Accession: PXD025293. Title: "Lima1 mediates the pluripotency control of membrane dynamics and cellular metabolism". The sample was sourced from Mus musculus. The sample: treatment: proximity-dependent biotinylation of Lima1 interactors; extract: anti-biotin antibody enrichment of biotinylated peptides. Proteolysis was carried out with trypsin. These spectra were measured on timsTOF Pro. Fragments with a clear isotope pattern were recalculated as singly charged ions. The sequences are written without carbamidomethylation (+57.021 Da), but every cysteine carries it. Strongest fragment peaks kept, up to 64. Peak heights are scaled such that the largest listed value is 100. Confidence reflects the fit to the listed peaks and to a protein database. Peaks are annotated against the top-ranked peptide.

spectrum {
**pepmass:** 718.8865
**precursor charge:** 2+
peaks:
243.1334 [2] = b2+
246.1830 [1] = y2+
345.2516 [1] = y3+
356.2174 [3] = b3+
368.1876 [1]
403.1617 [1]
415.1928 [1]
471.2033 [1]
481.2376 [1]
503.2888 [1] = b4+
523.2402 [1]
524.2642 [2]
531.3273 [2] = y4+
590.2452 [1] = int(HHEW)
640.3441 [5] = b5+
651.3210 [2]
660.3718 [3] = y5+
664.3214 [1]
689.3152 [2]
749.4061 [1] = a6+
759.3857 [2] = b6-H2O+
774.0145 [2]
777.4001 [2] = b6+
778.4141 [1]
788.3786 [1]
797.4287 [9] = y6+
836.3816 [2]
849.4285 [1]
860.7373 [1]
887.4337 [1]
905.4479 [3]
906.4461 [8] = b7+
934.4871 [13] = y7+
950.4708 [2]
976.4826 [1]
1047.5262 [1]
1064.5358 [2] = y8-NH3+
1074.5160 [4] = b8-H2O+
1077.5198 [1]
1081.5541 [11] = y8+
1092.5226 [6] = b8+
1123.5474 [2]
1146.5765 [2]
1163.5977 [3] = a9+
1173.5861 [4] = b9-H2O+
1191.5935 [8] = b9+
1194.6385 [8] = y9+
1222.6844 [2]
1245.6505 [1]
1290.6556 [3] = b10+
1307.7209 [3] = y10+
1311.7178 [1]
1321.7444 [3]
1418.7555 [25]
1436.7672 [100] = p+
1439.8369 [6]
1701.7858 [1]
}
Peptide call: ELLFHHEWVVK
Probability correct: 99%
Molecular formula: C70H101N17O16
Error: -1.9 ppm
Backbone bonds with an ion: 10 of 10
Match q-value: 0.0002
Organism: Mus musculus
Order not shown by the fragments: none